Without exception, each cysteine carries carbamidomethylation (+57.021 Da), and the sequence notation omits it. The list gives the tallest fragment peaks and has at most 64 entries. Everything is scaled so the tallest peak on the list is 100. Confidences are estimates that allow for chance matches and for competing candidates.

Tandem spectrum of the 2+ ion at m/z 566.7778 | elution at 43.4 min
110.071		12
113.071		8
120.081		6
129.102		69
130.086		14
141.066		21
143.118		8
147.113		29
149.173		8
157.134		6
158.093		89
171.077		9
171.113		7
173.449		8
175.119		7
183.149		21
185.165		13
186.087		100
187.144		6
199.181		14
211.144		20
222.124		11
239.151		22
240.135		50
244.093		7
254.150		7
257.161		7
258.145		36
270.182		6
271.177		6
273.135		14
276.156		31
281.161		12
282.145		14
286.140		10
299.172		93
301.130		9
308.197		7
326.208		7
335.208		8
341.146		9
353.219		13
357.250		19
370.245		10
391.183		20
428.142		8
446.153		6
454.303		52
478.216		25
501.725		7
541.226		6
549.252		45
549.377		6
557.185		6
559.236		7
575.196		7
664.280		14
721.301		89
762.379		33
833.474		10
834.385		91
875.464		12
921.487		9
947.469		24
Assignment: NAIIGDASDEK
Probability correct: 99%
Modifications: none; Calculated mass: 1131.5408 Da; Mass error: +0.2 ppm; Explained intensity: 61%; Protein: TrkA N-terminal domain protein (ktrA, D5RFL6); Species: Fusobacterium nucleatum; Residues the ladder does not order: N1-A2
Matched peaks: y1-H2O at 129.102, y1-NH3 at 130.086, internal-IG-CO at 143.118, y1 at 147.113, a2 at 158.093, internal-IG at 171.113, b2 at 186.087, internal-GDA at 244.093, y2-H2O at 258.145, a3 at 271.177, y2 at 276.156, b3-H2O at 281.161, b3-NH3 at 282.145, internal-IGD at 286.140, b3 at 299.172, y3 at 391.183, y4 at 478.216, y5 at 549.252, y6 at 664.280, y7 at 721.301, y8 at 834.385, y9 at 947.469

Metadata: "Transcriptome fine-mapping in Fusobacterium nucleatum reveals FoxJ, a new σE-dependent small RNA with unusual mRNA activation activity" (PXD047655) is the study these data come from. The sample was taken from Fusobacterium nucleatum subsp. nucleatum ATCC 23726. Digestion: trypsin. Acquired on Orbitrap Fusion with HCD.